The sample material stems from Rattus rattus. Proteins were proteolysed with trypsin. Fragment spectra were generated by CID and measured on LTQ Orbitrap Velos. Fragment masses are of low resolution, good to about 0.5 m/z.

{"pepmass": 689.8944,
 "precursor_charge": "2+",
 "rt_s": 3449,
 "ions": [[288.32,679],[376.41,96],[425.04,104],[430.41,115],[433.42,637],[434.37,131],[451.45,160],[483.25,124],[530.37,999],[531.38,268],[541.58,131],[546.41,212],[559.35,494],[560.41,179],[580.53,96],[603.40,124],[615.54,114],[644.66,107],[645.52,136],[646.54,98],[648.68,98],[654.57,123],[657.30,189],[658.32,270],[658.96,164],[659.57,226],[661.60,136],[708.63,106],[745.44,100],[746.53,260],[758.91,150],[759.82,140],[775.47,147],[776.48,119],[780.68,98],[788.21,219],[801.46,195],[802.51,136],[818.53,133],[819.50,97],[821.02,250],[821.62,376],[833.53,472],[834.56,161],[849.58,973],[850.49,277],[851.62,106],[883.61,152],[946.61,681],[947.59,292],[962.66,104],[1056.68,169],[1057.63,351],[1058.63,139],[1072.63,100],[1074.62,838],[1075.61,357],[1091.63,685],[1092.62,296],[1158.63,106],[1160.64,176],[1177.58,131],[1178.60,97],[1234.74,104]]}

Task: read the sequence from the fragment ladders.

Taking the precursor at m/z 689.8944 with its charge of 2+, we get a neutral mass of 1377.774 Da.

Beginning at water plus a proton (19.018), read the y ions from the C-terminus:
y2 288.32: +269.30 = a mass that would fit L/I + R
y4 530.37: +242.05 = a mass that would fit E + L/I, or N + Q
y5 645.52: +115.15 = D
y6 746.53: +101.01 = T
y7 833.53: +87.00 = S
y8 946.61: +113.08 = L/I
Last y ion to whole peptide (MH+): 432.17 = Q with the terminal +304.21

b ions, from the N-terminus, starting at a proton (1.007):
b1 433.42: +432.41 = Q with the terminal +304.21
b2 546.41: +112.99 = L/I
b ion 849.58: +303.17 = a mass that would fit F + R, or M(+15.99) + R
b ion 962.66: +113.08 = L/I
b ion 1091.63: +128.97 = E
Interval from the last b ion to the full peptide (MH+ less H2O): 269.14 = a mass that would fit L/I + R

These singly charged ions give only part of the sequence: [iTRAQ8plex]-QLSTDLE<269.30>. L is written for L/I.

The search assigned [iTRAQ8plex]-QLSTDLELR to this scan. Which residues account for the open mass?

The gap of 269.30 is LR, calculated 269.185.
Calculated mass 1377.777 Da; observed 1377.774 Da.

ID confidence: 0.99
What each peak is:
288.32,y2
433.42,b1
434.37,b1+i
530.37,y4
531.38,y4+i
546.41,b2
615.54,b3-H2O
645.52,y5
746.53,y6
833.53,y7
834.56,y7+i
849.58,b5
850.49,b5+i
946.61,y8
947.59,y8+i
962.66,b6
1074.62,b7-NH3
1075.61,b7-NH3+i
1091.63,b7
1092.62,b7+i